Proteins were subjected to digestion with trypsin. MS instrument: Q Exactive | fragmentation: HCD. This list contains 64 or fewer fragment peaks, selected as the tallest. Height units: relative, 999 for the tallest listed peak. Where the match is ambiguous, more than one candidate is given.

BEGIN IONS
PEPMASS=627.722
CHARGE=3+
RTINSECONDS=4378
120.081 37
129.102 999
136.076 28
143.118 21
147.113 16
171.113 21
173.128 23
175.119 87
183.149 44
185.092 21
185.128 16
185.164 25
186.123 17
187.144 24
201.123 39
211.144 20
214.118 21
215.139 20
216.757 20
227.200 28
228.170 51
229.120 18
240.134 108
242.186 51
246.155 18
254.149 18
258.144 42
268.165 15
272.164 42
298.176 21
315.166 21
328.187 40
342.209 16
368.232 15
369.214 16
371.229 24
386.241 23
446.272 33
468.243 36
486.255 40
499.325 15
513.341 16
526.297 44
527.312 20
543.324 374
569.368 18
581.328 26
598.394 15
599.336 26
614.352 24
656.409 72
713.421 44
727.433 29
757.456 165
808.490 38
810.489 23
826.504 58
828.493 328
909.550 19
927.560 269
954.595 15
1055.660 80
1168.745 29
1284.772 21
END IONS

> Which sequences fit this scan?
1) VKGTVLDLKVATLPSIAR, probability 0.95

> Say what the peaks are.
y(1) = 175.119, y(2) = 246.155, y(4) = 446.272, y(5) = 543.324, y(5)++ = 272.164, y(6) = 656.409, y(7) = 757.456, y(8) = 828.493, y(9) = 927.560, y(10) = 1055.660, y(11) = 1168.745, b(2) = 228.170, b(4) = 386.241, b(6) = 598.394, b(7) = 713.421, b(8) = 826.504, b(9) = 954.595, y(3)-NH3 = 342.209, y(5)-NH3 = 526.297, y(8)-H2O = 810.489, y(9)-H2O = 909.550, b(2)-NH3 = 211.144, b(3)-NH3 = 268.165, b(4)-H2O = 368.232, b(4)-NH3 = 369.214, b(8)-H2O = 808.490, internal-VA-CO = 143.118, internal-VA = 171.113, internal-TV-CO = 173.128, internal-PS = 185.092, internal-IA = 185.128, internal-KG = 186.123, internal-TL-CO = 187.144, internal-TV = 201.123, internal-TL = 215.139, internal-LD = 229.120, internal-GTV-H2O = 240.134, internal-LK = 242.186, internal-GTV = 258.144, internal-LPS = 298.176, internal-VLD = 328.187, internal-GTVL = 371.229

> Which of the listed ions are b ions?
b2, b4, b6, b7, b8 and b9.

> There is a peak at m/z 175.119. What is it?
mz=175.119; ion=y(1); description=the last residue (R), charge 1+

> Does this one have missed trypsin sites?
Yes, 2: after K2 and K9.